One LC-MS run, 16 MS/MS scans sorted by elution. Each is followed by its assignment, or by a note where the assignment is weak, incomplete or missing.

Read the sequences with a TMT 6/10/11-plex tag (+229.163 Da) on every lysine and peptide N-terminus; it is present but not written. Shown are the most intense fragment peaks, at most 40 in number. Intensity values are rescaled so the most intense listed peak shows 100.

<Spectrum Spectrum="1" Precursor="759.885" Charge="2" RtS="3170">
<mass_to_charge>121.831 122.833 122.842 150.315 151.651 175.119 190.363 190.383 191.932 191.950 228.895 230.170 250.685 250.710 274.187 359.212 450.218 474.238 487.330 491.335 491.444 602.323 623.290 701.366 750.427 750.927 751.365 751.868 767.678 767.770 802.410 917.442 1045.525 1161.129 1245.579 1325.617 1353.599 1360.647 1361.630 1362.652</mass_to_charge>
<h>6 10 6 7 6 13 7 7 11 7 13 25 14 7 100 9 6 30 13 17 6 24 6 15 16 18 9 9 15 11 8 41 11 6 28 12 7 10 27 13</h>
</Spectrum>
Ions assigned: 175.119 y1+, 274.187 y2+, 602.323 y5+, 1045.525 y9+, 359.212 b1+, 474.238 b2+, 701.366 b4+, 802.410 b5+, 917.442 b6+, 1245.579 b9+, 751.365 p-NH3++, 230.170 tag ion, 751.868 p-NH3++ isotope
Top candidate: EDQVTDVNDVR [near certain, 99%]
Chemical formula: C59[13C]4H104N17[15N]O25

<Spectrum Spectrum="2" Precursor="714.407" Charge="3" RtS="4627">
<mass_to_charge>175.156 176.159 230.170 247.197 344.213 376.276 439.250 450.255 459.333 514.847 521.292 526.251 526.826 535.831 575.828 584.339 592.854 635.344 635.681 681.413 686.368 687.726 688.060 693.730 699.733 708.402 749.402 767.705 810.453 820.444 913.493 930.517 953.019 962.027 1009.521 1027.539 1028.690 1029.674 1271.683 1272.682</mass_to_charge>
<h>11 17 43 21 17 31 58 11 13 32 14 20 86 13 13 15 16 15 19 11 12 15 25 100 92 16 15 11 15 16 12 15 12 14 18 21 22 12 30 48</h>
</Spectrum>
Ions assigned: 376.276 y1+, 459.333 y4++, 535.831 y5++, 592.854 y6++, 344.213 b1+, 526.826 y5-H2O++, 584.339 y6-NH3++, 708.402 p-H2O+++, 230.170 tag ion
Top candidate: NVTADQVNEAIKK, carrying an aluminium ion in place of three protons (+23.958 Da) at an undetermined site [toss-up, 40%]

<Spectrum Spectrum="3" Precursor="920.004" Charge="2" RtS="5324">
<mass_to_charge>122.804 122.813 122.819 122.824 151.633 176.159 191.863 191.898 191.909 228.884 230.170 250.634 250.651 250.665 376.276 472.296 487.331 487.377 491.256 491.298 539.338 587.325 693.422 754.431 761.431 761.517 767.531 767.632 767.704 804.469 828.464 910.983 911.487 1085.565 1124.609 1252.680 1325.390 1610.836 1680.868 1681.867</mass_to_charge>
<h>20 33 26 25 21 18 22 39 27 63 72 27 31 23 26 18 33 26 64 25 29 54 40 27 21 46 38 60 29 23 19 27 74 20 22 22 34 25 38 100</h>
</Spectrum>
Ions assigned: 376.276 y1+, 539.338 y2+, 754.431 y4+, 1124.609 y8+, 1252.680 y9+, 472.296 b2+, 587.325 b3+, 828.464 b5+, 1085.565 b8+, 910.983 p-H2O++, 911.487 p-NH3++, 230.170 tag ion
Top candidate: IEDQLGAQ[Deamidated]SQYK [near certain, 98%]
Chemical formula: C75[13C]8H133N17[15N]2O27

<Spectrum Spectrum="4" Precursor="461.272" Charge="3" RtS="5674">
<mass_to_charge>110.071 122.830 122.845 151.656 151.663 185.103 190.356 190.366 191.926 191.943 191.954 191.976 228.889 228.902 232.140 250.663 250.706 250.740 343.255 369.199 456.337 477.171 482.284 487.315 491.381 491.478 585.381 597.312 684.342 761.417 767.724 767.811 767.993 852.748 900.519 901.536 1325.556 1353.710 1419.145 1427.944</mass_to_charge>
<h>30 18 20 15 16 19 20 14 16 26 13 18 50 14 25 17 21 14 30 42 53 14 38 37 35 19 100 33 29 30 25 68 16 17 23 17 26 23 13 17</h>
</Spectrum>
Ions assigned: 232.140 y2+, 369.199 y3+, 185.103 y3++, 482.284 y4+, 597.312 y5+, 684.342 y6+, 343.255 b1+, 456.337 b2+, 585.381 b3+, 900.519 b6+, 110.071 imm(H)
Top candidate: LIELSDLHGR [near certain, 99%]
Chemical formula: C58[13C]4H105N16[15N]O18

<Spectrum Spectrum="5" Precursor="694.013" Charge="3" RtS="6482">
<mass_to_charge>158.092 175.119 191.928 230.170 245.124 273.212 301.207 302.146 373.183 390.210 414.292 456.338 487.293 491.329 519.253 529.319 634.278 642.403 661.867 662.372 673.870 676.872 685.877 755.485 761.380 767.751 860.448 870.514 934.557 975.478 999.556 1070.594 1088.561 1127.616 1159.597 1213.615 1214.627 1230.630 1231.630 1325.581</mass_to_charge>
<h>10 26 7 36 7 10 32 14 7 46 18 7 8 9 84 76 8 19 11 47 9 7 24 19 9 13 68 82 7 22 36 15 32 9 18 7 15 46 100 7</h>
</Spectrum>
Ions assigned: -
Top candidate: no reliable match

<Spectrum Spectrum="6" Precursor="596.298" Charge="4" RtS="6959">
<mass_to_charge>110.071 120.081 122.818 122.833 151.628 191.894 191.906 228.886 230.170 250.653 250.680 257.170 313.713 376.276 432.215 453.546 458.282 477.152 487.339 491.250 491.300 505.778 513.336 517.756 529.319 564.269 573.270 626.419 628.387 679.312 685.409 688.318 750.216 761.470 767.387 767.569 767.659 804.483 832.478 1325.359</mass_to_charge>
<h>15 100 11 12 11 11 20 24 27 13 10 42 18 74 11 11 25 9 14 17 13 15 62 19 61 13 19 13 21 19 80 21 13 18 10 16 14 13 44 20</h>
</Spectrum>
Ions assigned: 376.276 y1+, 513.336 y2+, 257.170 y2++, 626.419 y3+, 313.713 y3++, 517.756 y7++, 688.318 y10++, 458.282 b2+, 529.319 b3+, 628.387 b4+, 573.270 y8-H2O++, 679.312 y10-H2O++, 110.071 imm(H), 120.081 imm(F), 230.170 tag ion
Top candidate: VEAVTFMPDEGPDDLHK with an aluminium ion in place of three protons (+23.958 Da); the site is not settled [very likely, 90%]

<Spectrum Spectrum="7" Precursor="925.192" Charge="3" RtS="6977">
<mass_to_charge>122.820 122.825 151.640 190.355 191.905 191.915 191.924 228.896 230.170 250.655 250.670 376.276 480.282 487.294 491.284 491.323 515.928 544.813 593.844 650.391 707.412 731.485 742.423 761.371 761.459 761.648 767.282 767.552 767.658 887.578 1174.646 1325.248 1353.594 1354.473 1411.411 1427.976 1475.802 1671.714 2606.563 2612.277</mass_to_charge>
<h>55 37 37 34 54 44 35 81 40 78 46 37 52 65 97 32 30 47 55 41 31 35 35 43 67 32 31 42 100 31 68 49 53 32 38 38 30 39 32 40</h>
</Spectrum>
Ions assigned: 376.276 y1+, 731.485 y4+, 887.578 y6+, 1174.646 y9+, 480.282 b5++, 593.844 b7++, 650.391 b8++, 707.412 b10++, 742.423 b11-NH3++, 230.170 tag ion
Top candidate: KAEGDQVIGGSVN[Deamidated]GDGVIEIK [very likely, 90%]
Chemical formula: C112[13C]12H208N27[15N]3O40

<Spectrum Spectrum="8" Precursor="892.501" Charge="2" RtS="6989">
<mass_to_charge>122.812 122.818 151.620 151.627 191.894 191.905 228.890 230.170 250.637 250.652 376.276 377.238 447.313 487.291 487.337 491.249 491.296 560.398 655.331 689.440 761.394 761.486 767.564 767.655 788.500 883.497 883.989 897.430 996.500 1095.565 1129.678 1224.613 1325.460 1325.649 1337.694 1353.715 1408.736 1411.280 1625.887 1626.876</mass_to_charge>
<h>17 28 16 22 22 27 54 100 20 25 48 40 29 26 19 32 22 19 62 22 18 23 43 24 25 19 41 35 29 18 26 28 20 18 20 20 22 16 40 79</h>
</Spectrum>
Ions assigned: 376.276 y1+, 447.313 y2+, 560.398 y3+, 689.440 y4+, 788.500 y5+, 1129.678 y8+, 377.238 b1+, 655.331 b3+, 897.430 b5+, 996.500 b6+, 1095.565 b7+, 1224.613 b8+, 1337.694 b9+, 1408.736 b10+, 883.497 p-H2O++, 883.989 p-NH3++, 230.170 tag ion
Top candidate: FYDNQVVEIAK [near certain, 99%]
Chemical formula: C77[13C]8H132N16[15N]2O23

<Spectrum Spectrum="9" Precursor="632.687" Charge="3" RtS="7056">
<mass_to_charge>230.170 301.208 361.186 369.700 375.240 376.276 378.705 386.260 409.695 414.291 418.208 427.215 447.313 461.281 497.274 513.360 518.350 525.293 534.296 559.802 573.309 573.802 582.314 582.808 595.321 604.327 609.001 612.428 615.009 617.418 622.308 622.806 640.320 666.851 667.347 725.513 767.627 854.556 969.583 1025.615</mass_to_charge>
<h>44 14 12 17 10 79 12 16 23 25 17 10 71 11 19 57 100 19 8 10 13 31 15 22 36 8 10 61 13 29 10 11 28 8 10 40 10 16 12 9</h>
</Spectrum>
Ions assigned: 376.276 y1+, 447.313 y2+, 518.350 y3+, 617.418 y4+, 378.705 y5++, 301.208 b1+, 414.291 b2+, 513.360 b3+, 612.428 b4+, 725.513 b5+, 854.556 b6+, 969.583 b7+, 369.700 y5-H2O++, 427.215 y6-NH3++, 230.170 tag ion
Top candidate: ALVVLEDGNDVAAK plus an aluminium ion in place of three protons (+23.958 Da), site not determined [very likely, 90%]

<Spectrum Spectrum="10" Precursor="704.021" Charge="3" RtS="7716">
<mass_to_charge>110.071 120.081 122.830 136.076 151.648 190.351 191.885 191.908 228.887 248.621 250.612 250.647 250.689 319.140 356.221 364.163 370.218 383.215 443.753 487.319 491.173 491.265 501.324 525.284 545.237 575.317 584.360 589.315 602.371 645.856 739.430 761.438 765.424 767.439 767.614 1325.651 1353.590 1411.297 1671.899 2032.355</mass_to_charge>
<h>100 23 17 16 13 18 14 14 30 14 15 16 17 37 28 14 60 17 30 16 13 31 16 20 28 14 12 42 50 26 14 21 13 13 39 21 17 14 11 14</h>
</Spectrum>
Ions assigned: 319.140 y2+, 545.237 y4+, 501.324 b3+, 602.371 b4+, 739.430 b5+, 370.218 b5++, 443.753 b6++, 525.284 b7++, 589.315 b8++, 645.856 b9++, 584.360 b4-H2O+, 364.163 int PEH, 110.071 imm(H), 120.081 imm(F), 136.076 imm(Y)
Top candidate: TVATHFYQLFQPEHY [very likely, 90%]
Chemical formula: C98[13C]4H141N22[15N]O26

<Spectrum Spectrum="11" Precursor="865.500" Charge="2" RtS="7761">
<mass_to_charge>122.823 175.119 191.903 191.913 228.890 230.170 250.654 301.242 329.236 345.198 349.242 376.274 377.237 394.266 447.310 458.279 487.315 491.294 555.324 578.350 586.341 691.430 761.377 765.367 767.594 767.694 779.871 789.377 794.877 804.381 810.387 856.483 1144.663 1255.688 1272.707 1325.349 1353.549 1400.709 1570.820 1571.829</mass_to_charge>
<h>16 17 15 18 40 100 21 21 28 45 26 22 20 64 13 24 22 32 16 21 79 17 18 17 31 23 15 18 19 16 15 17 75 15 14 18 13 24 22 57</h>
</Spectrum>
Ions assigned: 376.274 y1+, 447.310 y2+, 578.350 y3+, 691.430 y4+, 1144.663 y8+, 1272.707 y9+, 345.198 b1+, 458.279 b2+, 586.341 b3+, 1255.688 y9-NH3+, 856.483 p-H2O++, 230.170 tag ion
Top candidate: DIQPIQN[Deamidated]LMAK [likely, 75%] or DIQPIQ[Deamidated]NLMAK [long shot, 20%]
These differ only in where the modification sits.

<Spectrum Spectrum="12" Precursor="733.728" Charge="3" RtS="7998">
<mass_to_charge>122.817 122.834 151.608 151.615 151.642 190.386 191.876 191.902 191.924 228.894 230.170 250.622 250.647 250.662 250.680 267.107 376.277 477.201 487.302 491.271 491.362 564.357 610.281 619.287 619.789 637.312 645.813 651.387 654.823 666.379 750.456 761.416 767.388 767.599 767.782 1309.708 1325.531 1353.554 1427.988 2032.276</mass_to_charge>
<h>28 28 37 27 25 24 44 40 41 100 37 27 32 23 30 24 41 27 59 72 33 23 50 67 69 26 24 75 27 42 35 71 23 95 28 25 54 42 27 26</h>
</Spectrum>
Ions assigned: 376.277 y1+, 564.357 y3+, 651.387 y4+, 750.456 y5+, 666.379 b4+, 619.287 b9++, 610.281 b9-H2O++, 230.170 tag ion, 619.789 b9++ isotope
Top candidate: AIHDLFGDDVLVSSTK, carrying an aluminium ion in place of three protons (+23.958 Da) at an undetermined site [toss-up, 40%]

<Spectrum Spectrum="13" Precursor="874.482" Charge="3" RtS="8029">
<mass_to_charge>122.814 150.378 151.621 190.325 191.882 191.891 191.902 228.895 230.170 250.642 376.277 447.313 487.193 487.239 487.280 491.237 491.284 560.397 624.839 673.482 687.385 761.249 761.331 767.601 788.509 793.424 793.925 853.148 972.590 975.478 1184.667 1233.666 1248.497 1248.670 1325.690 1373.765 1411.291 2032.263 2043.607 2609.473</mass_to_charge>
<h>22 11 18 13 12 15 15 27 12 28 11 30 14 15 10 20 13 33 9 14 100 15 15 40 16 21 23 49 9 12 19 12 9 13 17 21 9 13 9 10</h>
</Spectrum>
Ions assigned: 376.277 y1+, 447.313 y2+, 560.397 y3+, 673.482 y4+, 788.509 y5+, 1248.670 y9+, 624.839 y9++, 1373.765 b10+, 687.385 b10++, 793.424 b12++, 972.590 y7-CH4SO+, 1184.667 y9-CH4SO+, 853.148 p-CH4SO+++, 230.170 tag ion, 793.925 b12++ isotope
Top candidate: IDRPLGTYLDPDM[Oxidation]TDILAK [very likely, 90%]
Chemical formula: C111[13C]8H195N25[15N]2O36S

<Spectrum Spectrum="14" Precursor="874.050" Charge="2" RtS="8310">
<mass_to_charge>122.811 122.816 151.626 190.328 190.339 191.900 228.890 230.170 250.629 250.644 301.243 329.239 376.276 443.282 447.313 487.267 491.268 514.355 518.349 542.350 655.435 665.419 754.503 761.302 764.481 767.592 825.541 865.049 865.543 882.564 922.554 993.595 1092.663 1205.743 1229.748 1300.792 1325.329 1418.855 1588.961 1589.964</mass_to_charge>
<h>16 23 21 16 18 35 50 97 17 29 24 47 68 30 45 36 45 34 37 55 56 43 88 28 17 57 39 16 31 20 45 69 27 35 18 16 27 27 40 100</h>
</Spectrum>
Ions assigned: 376.276 y1+, 447.313 y2+, 518.349 y3+, 665.419 y4+, 764.481 y5+, 865.543 y6+, 922.554 y7+, 993.595 y8+, 1092.663 y9+, 1205.743 y10+, 1418.855 y13+, 329.239 b1+, 443.282 b3+, 542.350 b4+, 655.435 b5+, 754.503 b6+, 825.541 b7+, 882.564 b8+, 1229.748 b11+, 1300.792 b12+, 301.243 a1+, 514.355 a4+, 865.049 p-H2O++, 230.170 tag ion
Top candidate: VGGVLVAGTVFAAK [near certain, 99%]
Chemical formula: C76[13C]8H141N17[15N]2O20

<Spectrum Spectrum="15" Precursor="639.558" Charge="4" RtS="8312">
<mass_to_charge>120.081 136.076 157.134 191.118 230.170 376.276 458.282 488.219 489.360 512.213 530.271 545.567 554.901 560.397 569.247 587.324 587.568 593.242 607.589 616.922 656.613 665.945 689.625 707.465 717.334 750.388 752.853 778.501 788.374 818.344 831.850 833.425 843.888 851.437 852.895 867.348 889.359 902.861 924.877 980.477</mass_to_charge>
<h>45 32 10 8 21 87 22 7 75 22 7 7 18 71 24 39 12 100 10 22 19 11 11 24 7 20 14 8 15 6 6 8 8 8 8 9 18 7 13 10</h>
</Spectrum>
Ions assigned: 376.276 y1+, 489.360 y2+, 560.397 y3+, 707.465 y4+, 778.501 y5+, 717.334 y10++, 752.853 y11++, 788.374 y12++, 852.895 y13++, 458.282 b2+, 587.324 b3+, 750.388 b4+, 851.437 b5+, 980.477 b6+, 843.888 y13-H2O++, 833.425 b5-H2O+, 120.081 imm(F), 136.076 imm(Y), 230.170 tag ion
Top candidate: IDEYTEAAMQDQDAFALK plus a calcium ion in place of two protons (+37.947 Da), site not determined [very likely, 90%]

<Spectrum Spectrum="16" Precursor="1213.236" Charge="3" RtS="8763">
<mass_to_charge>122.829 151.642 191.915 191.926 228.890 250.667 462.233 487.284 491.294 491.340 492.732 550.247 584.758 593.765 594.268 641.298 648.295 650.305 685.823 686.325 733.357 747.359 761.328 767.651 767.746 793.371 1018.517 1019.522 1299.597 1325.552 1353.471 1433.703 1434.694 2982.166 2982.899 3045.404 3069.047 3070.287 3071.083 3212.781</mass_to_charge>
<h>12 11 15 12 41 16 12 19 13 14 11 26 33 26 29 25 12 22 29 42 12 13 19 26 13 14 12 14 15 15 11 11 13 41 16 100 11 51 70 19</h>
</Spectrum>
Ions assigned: 462.233 y4+, 648.295 y6+, 747.359 y7+, 1018.517 y10+, 733.357 b5+, 492.732 b7++, 550.247 b8++, 593.765 b9++, 1299.597 b10+, 650.305 b10++, 685.823 b11++, 584.758 b9-H2O++, 641.298 b10-H2O++, 594.268 b9++ isotope, 686.325 b11++ isotope, 1019.522 y10+ isotope
Top candidate: VDSSDHNDSIAVN[Deamidated]GGFMEVSDNVASIVADSAER [toss-up, 45%] or VDSSDHNDSIAVNGGFMEVSDNVASIVADSAER via the M+1 peak [toss-up, 45%]
The extra dalton could be deamidation or an isotope peak.

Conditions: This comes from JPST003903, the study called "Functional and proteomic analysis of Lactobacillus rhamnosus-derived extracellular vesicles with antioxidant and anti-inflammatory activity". This sample is of Lacticaseibacillus rhamnosus origin. Vesicles lysed in 8 M urea, reduced with DTT, alkylated with iodoacetamide, trypsin digested, C18 desalted, TMT 6-plex labelled and pooled; nano-LC on PepMap C18 50 cm, 180 min gradient, Orbitrap Exploris 480. Experimental condition: strain: BS-Pro-8 (KCTC 15876BP); material: bacterial vesicles (extracellular vesicles and cell-derived vesicles, pooled); method: TMT 6-plex, nano-LC C18, Orbitrap Exploris 480; tmt channels: extracellular vesicles and cell-derived vesicles. Protease: trypsin. Method used for fragmentation: HCD.